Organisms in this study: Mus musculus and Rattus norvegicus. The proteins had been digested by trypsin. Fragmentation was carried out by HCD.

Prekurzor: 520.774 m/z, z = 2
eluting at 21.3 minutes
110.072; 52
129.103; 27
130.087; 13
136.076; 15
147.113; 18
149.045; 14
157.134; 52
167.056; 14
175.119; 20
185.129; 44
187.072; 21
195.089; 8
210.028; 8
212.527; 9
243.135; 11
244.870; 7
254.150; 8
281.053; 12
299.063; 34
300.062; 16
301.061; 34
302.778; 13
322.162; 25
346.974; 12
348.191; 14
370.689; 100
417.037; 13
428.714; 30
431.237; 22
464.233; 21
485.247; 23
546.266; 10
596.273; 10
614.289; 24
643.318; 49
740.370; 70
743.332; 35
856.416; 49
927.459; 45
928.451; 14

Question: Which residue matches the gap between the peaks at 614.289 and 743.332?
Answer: The interval measures 129.043 and matches glutamate (E), residue mass 129.043.

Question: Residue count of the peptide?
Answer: 10 residues.

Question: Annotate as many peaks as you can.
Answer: 157.134 a2 | 110.072 immonium H | 856.416 y8 | 927.459 y9 | 185.129 b2 | 743.332 y7 | 428.714 y8^2+ | 129.103 y1-18 | 614.289 y6 | 485.247 y5 | 464.233 y9^2+ | 147.113 y1 | 348.191 y4 | 130.087 y1-17 | 243.135 LE internal | 596.273 y6-18 | 195.089 HG internal

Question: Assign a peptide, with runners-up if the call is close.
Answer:
- IALEEHGSGK (confident, 99%)

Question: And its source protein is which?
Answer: Elongator complex protein 3 (Elp3, D4ACM1, Rattus norvegicus), residues 515 to 524 (other genes whose proteins hold it: 1).

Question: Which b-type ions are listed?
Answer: b2.